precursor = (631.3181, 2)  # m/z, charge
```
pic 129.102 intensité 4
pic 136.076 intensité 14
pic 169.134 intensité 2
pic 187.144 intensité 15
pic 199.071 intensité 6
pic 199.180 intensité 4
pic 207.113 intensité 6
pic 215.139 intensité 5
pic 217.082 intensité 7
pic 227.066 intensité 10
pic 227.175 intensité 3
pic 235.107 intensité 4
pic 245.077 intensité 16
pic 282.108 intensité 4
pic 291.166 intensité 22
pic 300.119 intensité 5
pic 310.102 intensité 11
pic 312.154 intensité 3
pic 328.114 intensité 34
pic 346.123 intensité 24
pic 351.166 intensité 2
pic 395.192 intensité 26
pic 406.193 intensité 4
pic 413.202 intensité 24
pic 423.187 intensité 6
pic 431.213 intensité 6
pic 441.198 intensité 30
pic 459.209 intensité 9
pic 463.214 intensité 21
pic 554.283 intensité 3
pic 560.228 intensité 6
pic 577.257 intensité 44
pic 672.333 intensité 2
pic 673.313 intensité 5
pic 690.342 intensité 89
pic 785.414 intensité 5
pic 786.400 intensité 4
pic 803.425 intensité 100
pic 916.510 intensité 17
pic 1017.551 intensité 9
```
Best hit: EDTIILNGDGSK
Probability: 0.99
PTMs: none
Chemical formula: C52H88N14O22
Intensity explained: 82%
Bonds covered: 8 of 11
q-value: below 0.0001
Protein: Heat shock protein 60 (SMACR_02337, A0A8S8ZTK5)
Residues: 351-362
Residues the ladder does not order: E1-D2, G10-K12
Ion assignments:
```
pic 129.102 intensité 4 [y1-H2O]
pic 136.076 intensité 14 [?]
pic 169.134 intensité 2 [?]
pic 187.144 intensité 15 [int. TI-CO]
pic 199.071 intensité 6 [?]
pic 199.180 intensité 4 [int. II-CO]
pic 207.113 intensité 6 [?]
pic 215.139 intensité 5 [int. TI]
pic 217.082 intensité 7 [a2]
pic 227.066 intensité 10 [b2-H2O]
pic 227.175 intensité 3 [int. II]
pic 235.107 intensité 4 [?]
pic 245.077 intensité 16 [b2]
pic 282.108 intensité 4 [?]
pic 291.166 intensité 22 [y3]
pic 300.119 intensité 5 [?]
pic 310.102 intensité 11 [?]
pic 312.154 intensité 3 [?]
pic 328.114 intensité 34 [b3-H2O]
pic 346.123 intensité 24 [b3]
pic 351.166 intensité 2 [?]
pic 395.192 intensité 26 [?]
pic 406.193 intensité 4 [y4]
pic 413.202 intensité 24 [?]
pic 423.187 intensité 6 [?]
pic 431.213 intensité 6 [a4]
pic 441.198 intensité 30 [b4-H2O]
pic 459.209 intensité 9 [b4]
pic 463.214 intensité 21 [y5]
pic 554.283 intensité 3 [b5-H2O]
pic 560.228 intensité 6 [y6-NH3]
pic 577.257 intensité 44 [y6]
pic 672.333 intensité 2 [y7-H2O]
pic 673.313 intensité 5 [y7-NH3]
pic 690.342 intensité 89 [y7]
pic 785.414 intensité 5 [y8-H2O]
pic 786.400 intensité 4 [y8-NH3]
pic 803.425 intensité 100 [y8]
pic 916.510 intensité 17 [y9]
pic 1017.551 intensité 9 [y10]
```

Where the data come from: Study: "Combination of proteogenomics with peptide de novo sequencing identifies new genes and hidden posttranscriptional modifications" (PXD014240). This one is from Sordaria macrospora. Digestion was done with trypsin.